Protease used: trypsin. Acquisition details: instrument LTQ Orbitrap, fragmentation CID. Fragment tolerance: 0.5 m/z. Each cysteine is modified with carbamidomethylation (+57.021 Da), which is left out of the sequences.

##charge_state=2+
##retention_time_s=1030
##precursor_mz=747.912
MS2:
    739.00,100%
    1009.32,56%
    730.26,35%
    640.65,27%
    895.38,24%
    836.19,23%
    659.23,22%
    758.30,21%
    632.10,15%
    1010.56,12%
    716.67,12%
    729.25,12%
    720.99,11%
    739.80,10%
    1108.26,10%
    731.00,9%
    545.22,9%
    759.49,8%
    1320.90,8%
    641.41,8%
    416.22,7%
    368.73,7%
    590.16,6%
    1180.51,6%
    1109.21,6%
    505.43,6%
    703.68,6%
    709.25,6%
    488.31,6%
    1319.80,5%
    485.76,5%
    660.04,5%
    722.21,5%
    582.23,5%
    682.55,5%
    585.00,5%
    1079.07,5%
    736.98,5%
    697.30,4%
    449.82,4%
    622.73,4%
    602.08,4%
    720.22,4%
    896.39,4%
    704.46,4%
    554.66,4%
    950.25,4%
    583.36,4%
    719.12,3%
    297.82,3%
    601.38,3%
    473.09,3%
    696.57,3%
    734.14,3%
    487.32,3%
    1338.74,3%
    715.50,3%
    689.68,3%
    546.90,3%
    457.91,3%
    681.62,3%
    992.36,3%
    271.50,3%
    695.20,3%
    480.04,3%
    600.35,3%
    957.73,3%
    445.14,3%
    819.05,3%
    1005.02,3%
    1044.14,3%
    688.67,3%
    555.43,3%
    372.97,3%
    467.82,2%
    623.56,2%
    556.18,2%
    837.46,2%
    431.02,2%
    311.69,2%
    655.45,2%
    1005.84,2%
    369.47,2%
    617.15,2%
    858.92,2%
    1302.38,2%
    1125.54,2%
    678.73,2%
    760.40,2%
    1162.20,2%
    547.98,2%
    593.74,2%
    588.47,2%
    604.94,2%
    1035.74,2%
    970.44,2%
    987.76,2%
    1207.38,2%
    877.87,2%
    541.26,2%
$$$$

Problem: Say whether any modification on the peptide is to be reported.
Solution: The answer is no.

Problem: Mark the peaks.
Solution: {"416.22": "y3", "545.22": "y4", "659.23": "y5", "758.30": "y6", "895.38": "y7", "1009.32": "y8", "1108.26": "y9", "640.65": "y11²⁺", "600.35": "b6", "836.19": "b8", "992.36": "y8-NH3", "582.23": "b6-H2O", "720.22": "b7-NH3", "739.00": "p-H2O²⁺", "660.04": "y5+i", "759.49": "y6+i", "896.39": "y7+i", "1109.21": "y9+i"}

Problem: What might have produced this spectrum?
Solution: LTTAVNHVNEQIR [99%]